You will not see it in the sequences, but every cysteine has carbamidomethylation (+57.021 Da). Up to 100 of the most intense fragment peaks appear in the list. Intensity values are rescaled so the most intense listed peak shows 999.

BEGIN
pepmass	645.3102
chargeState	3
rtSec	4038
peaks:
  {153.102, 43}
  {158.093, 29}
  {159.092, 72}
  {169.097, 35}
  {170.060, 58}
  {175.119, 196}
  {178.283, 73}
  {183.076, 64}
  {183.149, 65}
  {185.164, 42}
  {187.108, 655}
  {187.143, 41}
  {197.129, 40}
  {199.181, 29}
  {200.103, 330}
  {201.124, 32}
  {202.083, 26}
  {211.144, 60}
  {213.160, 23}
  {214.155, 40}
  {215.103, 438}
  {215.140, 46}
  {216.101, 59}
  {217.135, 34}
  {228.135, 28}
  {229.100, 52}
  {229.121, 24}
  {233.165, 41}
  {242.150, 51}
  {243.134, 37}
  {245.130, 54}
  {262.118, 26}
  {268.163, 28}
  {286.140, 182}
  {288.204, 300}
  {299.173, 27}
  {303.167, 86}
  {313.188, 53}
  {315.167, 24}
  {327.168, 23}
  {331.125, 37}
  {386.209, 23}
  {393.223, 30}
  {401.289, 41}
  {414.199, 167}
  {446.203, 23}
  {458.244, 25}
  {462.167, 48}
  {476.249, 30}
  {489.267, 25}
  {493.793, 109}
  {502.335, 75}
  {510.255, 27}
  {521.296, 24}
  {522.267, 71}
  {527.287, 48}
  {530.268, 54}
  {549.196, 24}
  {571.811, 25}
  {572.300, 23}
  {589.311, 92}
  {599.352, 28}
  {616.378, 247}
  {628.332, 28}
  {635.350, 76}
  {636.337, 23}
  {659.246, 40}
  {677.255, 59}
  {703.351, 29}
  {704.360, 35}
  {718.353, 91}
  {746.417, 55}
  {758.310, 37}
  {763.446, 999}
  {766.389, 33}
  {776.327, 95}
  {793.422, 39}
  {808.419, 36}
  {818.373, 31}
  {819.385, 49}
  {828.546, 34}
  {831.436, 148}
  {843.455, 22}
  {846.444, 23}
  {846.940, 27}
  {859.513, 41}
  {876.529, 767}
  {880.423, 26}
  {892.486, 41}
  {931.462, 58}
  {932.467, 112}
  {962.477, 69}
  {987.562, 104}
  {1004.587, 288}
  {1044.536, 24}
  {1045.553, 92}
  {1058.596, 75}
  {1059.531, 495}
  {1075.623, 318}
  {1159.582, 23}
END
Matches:
1. SGADMSQVVPMLEWDLR (confidence 0.99)
Chemical formula: C83H132N22O27S2; Mass error: +0.7 ppm; Explained intensity: 21%; Backbone bonds with an ion: 13 of 16; Residues the ladder does not order: S1-A3, W14-D15
Fragment ions:
175.119 y1
288.204 y2
589.311 y4
718.353 y5
831.436 y6
962.477 y7
1059.531 y8
530.268 y8++
216.101 b3
331.125 b4
462.167 b5
549.196 b6
677.255 b7
776.327 b8
158.093 y1-NH3
386.209 y3-NH3
659.246 b7-H2O
758.310 b8-H2O
315.167 SQV internal
159.092 Imm-W

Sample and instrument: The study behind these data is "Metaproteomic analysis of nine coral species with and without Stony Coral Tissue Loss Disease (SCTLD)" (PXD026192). Coral skeleton with tissue was lysed in 5% SDS by brushing and tip sonication, then reduced (DTT), alkylated (CAA) and trypsin-digested on micro S-traps; label-free bottom-up LC-MS/MS on an Orbitrap Fusion Lumos. Sample details: organism: Dichocoenia stokesii; material: coral nubbin (tissue with skeleton). The protease here was trypsin. Recorded on Orbitrap Fusion Lumos.